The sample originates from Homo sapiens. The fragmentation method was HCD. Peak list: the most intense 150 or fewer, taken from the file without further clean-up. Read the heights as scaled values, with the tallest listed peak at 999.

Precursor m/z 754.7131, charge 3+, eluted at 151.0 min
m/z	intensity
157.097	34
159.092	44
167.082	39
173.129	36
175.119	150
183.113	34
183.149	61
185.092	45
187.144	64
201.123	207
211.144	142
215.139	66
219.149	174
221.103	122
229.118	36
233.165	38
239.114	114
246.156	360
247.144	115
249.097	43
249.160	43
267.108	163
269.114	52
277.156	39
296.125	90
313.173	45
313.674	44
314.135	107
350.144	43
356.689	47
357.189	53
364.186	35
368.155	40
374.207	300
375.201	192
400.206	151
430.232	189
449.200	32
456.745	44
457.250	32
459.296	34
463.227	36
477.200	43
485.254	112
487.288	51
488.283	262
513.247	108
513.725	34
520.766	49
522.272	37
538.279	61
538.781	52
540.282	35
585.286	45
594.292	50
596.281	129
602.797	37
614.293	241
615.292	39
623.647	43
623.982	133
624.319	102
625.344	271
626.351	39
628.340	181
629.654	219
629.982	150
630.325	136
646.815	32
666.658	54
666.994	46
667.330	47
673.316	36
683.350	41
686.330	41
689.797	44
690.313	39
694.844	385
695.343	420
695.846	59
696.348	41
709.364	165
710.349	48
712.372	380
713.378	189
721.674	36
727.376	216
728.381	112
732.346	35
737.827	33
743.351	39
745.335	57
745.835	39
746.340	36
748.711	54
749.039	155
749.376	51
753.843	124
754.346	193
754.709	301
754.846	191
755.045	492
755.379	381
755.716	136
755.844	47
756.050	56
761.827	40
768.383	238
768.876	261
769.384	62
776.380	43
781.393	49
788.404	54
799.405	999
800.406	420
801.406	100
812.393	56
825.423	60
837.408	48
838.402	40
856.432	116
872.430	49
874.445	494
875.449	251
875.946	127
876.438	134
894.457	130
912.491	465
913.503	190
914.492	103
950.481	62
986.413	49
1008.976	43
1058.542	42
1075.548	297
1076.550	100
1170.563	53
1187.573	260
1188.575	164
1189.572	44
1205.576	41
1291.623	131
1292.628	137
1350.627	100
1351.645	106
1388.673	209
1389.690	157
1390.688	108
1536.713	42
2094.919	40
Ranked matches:
  VFEHTIFPSEYLSSHLEAR | confident, 99%
Molecular formula: C104H152N26O31
Monoisotopic mass: 2261.1117 Da
Backbone bonds with an ion: 17 of 18
Protein match: Nck-associated protein 1-like (NCKAP1L, P55160)
Residues the ladder does not order: V1-F2
Identified fragments: internal PS-28 (157.097), internal PS-18 (167.082), internal LS-28 (173.129), y1 (175.119), internal LS-18 (183.113), internal PS (185.092), internal TI-28 (187.144), internal LS (201.123), internal TI (215.139), a2 (219.149), internal HT-18 (221.103), internal HT (239.114), y2 (246.156), b2 (247.144), internal EH-18 (249.097), internal YL-28 (249.160), internal EH (267.108), internal YL (277.156), internal PSE-18 (296.125), y5^2 (313.173), internal PSE (314.135), internal EHT-18 (350.144), y6^2 (356.689), y3-18 (357.189), b6^2 (364.186), internal EHT (368.155), y3 (375.201), y7^2 (400.206), y8^2 (456.745), y8^2 M+1 (457.250), internal PSEY (477.200), a4 (485.254), y4 (488.283), b4 (513.247), b9-18^2 (520.766), y9^2 (538.279), y9^2 M+1 (538.781), b10-18^2 (585.286), b10^2 (594.292), b5-18 (596.281), y10^2 (602.797), b5 (614.293), b5 M+1 (615.292), y5 (625.344), y5 M+1 (626.351), y16^3 (629.654), y12-17^2 (686.330), y12^2 (694.844), y6-17 (695.343), y6-17 M+1 (696.348), b6-18 (709.364), y6 (712.372), y6 M+1 (713.378), b6 (727.376), b6 M+1 (728.381), precursor-18^3 (748.711), precursor-17^3 (749.039), precursor-17^3 M+1 (749.376), precursor^3 (754.709), precursor^3 M+1 (755.045), precursor^3 M+2 (755.379), precursor^3 M+3 (755.716), y13^2 (768.383), y7-18 (781.393), y7 (799.405), y7 M+1 (800.406), y7 M+2 (801.406), b7-18 (856.432), b7 (874.445), b7 M+1 (875.449), y8 (912.491), b17^2 (1008.976), b9 (1058.542), y9 (1075.548), y9 M+1 (1076.550), b10 (1187.573), b10 M+1 (1188.575), b10 M+2 (1189.572), y11 (1291.623), y11 M+1 (1292.628), b11 (1350.627), y12 (1388.673)